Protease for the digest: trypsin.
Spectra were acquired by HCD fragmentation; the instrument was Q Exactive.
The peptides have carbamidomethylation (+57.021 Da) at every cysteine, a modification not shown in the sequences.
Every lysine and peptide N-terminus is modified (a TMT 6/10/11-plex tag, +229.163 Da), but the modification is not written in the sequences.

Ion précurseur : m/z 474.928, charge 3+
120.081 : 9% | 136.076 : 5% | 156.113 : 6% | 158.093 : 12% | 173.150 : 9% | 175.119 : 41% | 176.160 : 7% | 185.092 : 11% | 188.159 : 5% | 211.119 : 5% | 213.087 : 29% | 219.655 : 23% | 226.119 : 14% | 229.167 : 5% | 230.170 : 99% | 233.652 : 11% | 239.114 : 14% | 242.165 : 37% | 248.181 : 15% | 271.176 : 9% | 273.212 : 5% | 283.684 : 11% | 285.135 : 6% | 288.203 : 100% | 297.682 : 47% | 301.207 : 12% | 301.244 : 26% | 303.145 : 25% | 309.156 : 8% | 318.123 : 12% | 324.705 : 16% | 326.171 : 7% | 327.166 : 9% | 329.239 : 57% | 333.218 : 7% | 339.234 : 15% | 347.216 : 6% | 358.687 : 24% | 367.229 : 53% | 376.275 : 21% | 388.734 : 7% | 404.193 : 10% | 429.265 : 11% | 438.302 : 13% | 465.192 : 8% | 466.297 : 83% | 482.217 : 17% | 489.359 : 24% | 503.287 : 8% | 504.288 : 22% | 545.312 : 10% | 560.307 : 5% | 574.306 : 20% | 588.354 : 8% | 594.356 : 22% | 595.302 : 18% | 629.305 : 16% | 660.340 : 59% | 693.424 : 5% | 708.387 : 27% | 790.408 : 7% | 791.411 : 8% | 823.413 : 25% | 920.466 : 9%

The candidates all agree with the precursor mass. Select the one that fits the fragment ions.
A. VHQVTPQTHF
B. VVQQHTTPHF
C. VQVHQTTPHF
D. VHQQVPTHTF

A - VHQVTPQTHF. Counting the matched b and y ions gives 10 for A, 2 for B, 4 for C and 6 for D.

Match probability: 99%
Explained peaks: 230.170 is intact tag | 466.297 is b2 | 329.239 is b1 | 297.682 is b3²⁺ | 301.244 is a1 | 303.145 is y2 | 594.356 is b3 | 629.305 is y5 | 438.302 is a2 | 233.652 is b2²⁺ | 404.193 is y3 | 327.166 is int TPQ | 120.081 is Imm-F | 309.156 is int TPQ-H2O | 388.734 is b5-H2O²⁺ | 285.135 is y2-H2O | 347.216 is b4²⁺ | 693.424 is b4